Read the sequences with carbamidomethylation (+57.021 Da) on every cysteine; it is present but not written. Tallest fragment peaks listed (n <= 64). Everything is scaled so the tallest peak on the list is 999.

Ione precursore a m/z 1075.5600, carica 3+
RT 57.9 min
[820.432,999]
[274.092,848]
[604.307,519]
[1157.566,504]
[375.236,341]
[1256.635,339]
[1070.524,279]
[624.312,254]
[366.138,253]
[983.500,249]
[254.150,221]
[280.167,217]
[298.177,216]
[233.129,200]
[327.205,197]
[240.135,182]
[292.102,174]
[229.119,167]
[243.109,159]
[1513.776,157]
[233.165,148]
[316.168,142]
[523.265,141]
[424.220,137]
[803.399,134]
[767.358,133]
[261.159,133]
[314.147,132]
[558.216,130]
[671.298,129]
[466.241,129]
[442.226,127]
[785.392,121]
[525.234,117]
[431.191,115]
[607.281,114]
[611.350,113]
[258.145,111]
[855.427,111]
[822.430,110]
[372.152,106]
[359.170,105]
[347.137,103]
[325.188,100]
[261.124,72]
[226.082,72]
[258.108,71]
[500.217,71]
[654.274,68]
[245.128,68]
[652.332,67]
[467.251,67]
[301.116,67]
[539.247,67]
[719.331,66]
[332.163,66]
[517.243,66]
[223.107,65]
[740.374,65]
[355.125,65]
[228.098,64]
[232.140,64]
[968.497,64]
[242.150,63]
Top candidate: IDANQELLAIGLTN[+0.9840]MLGSLVSSYPVTGSFGR
Confidence in the match: 50%
Alternatives: IDANQELLAIGLTNMLGSLVSSYPVTGSFGR with an M+1 precursor, probability 35%
Organism: Homo sapiens
Matched peaks, assuming the first: {"b2": 229.119, "y2": 232.140, "internal LGS-H2O": 240.135, "internal AIG": 242.150, "internal LGS": 258.145, "internal PVT-H2O": 280.167, "internal PVT": 298.177, "internal DAN": 301.116, "internal ANQ": 314.147, "internal NQE": 372.152, "y4": 466.241, "y5": 523.265, "b5-NH3": 525.234, "y6-NH3": 607.281, "y6": 624.312, "b6-NH3": 654.274, "b6": 671.298, "b7-NH3": 767.358, "y8-NH3": 803.399, "y8": 820.432, "b9": 968.497, "y9": 983.500, "y10": 1070.524, "y11": 1157.566, "y12": 1256.635, "y15": 1513.776}

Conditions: Species of origin: Homo sapiens. Sample conditions: material: urinary exosomes. The proteins had been digested by trypsin. Ion dissociation was performed by HCD.